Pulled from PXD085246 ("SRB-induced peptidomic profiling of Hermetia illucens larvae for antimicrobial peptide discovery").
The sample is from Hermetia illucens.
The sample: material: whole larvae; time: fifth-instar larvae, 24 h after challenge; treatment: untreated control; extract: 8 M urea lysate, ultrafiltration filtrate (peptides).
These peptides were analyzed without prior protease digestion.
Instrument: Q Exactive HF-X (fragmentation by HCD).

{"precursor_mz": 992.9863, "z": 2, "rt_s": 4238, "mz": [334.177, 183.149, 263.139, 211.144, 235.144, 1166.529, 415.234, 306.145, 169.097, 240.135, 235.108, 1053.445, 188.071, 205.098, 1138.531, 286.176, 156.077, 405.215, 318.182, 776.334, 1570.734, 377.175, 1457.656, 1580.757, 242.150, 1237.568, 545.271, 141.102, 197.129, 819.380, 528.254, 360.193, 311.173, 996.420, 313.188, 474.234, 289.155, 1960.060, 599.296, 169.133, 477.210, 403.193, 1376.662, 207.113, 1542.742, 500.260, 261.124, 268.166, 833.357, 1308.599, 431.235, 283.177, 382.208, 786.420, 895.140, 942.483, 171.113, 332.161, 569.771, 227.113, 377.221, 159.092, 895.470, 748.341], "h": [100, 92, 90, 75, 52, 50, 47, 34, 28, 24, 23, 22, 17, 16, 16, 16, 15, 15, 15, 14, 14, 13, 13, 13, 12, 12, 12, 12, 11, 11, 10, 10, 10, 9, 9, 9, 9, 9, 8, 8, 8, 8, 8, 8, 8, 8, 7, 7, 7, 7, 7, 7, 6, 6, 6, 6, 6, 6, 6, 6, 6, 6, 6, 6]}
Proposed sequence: VYAAPSYGYAHGYGIPIW
Confidence: confident, 99%
Calculated monoisotopic mass: 1983.9519 Da
Bond coverage: 9 of 17
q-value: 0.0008
Protein match: Uncharacterized protein (HERILL_LOCUS4010, A0A7R8UHX2)
Location: 61-78
Measured neutral mass: 1983.958 Da
Assigned peaks: 205.098: y1, 318.182: y2, 415.234: y3, 942.483: y8, 1580.757: y14, 263.139: b2, 334.177: b3, 405.215: b4, 1237.568: b12, 1457.656: b14, 1570.734: b15, 235.144: a2, 377.221: a4, 1542.742: a15, 240.135: internal AAP, 268.166: internal GIP, 306.145: internal YAA, 159.092: Imm-W